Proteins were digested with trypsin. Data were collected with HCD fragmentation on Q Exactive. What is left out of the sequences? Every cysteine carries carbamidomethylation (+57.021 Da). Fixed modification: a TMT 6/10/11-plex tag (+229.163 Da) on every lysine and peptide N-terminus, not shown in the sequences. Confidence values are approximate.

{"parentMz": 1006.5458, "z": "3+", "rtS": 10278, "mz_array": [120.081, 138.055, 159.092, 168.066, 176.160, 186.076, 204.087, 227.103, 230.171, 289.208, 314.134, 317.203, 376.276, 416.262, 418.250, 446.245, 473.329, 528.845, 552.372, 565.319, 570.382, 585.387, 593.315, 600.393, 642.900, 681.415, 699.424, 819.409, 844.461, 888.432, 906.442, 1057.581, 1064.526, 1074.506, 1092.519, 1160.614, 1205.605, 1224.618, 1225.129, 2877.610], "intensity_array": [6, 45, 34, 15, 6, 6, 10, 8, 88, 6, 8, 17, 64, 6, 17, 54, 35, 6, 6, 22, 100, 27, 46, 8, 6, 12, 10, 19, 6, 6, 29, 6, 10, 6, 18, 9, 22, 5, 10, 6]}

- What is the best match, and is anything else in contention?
  SEFPESWLWNVEDLKEPPK - 0.99

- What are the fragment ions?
  immonium F (120.081); immonium W (159.092); internal PE (227.103); cleaved tag (230.171); a1 (289.208); internal PES (314.134); b1 (317.203); y1 (376.276); a2 (418.250); b2 (446.245); y2 (473.329); y5++ (528.845); y3-H2O (552.372); a3 (565.319); y3 (570.382); y6++ (585.387); b3 (593.315); internal LKE (600.393); y7++ (642.900); y4-H2O (681.415); y4 (699.424); b5 (819.409); b6-H2O (888.432); b6 (906.442); a7 (1064.526); b7-H2O (1074.506); b7 (1092.519); b8 (1205.605)